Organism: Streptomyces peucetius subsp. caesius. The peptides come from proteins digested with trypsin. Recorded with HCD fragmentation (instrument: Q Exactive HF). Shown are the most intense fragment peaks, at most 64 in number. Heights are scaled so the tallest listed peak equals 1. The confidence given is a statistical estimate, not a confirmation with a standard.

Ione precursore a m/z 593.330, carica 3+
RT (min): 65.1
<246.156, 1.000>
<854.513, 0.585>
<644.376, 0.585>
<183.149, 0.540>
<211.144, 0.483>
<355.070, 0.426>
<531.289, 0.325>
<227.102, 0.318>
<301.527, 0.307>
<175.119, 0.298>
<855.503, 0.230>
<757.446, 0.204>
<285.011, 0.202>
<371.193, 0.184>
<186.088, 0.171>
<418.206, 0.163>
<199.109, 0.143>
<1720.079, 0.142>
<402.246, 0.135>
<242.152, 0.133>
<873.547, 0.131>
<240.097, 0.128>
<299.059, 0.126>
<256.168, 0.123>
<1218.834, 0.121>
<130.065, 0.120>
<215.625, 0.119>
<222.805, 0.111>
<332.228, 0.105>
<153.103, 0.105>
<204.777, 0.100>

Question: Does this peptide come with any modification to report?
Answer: Nope.

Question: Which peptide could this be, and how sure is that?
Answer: AALDLDPEVPLLIGDAR - 0.99

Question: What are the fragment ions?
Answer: 175.119 -> y1 | 183.149 -> internal PL-CO | 199.109 -> internal PE-CO | 211.144 -> internal PL | 227.102 -> internal PE | 246.156 -> y2 | 256.168 -> b3 | 371.193 -> b4 | 418.206 -> y4 | 531.289 -> y5 | 644.376 -> y6 | 854.513 -> y8

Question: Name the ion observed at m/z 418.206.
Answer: m/z 418.206, ion y4, the last 4 residues (GDAR), charge 1+.

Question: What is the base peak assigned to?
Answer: For m/z 246.156, the assignment is y2: the last 2 residues (AR), charge 1+.

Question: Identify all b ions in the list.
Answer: b3 and b4.